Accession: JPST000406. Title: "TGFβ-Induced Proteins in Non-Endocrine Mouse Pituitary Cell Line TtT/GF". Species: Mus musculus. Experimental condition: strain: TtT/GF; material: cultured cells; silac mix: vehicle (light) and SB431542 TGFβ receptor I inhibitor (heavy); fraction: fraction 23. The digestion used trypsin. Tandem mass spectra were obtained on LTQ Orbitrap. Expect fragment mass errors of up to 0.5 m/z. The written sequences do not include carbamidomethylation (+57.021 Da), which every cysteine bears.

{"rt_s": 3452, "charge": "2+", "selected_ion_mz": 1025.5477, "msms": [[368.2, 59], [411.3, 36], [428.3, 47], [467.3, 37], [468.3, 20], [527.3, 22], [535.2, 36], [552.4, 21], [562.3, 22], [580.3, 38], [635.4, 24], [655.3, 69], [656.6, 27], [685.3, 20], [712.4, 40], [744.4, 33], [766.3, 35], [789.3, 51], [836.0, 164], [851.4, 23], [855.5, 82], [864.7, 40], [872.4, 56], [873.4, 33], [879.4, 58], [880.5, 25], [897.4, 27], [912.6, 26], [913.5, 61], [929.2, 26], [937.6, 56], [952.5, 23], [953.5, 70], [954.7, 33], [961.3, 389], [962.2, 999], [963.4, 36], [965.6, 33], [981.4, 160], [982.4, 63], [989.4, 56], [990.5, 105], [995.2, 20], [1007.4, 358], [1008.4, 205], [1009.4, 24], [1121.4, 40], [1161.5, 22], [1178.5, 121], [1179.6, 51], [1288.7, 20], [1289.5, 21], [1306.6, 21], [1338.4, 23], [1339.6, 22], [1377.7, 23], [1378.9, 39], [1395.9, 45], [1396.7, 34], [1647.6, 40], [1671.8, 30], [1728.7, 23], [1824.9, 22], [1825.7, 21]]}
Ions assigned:
mz,ion
655.3,y7
712.4,y8 +G
937.6,y11 +GPA
1121.4,y13 +PS
1178.5,y14 +G
1306.6,y15 +Q
836.0,y19^2+
1824.9,y21 +PG
961.3,y22^2+ +P
990.5,y23^2+ +G
744.4,b9
872.4,b10 +Q
766.3,y9-NH3
1007.4,y12-NH3
1161.5,y14-NH3
1288.7,y15-H2O
855.5,b10-NH3
1377.7,b17-H2O
981.4,y23-H2O^2+ or y23-NH3^2+
873.4,b10 iso1
1008.4,y12-NH3 iso1
1179.6,y14 iso1
Top candidate: AGPPGPPGLQGPSGPAGPPGPPGK[Label:13C(6)] [high]
Molecular formula: C86[13C]6H142N26O27
Matched intensity: 47%
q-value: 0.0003
Source protein: EMILIN-1 (Emilin1, Q99K41)
Species: Mus musculus
Measured neutral mass: 2049.081 Da
Order not shown by the fragments: P4-G5, P6-L9, P12-S13, G14-A16, P18-K24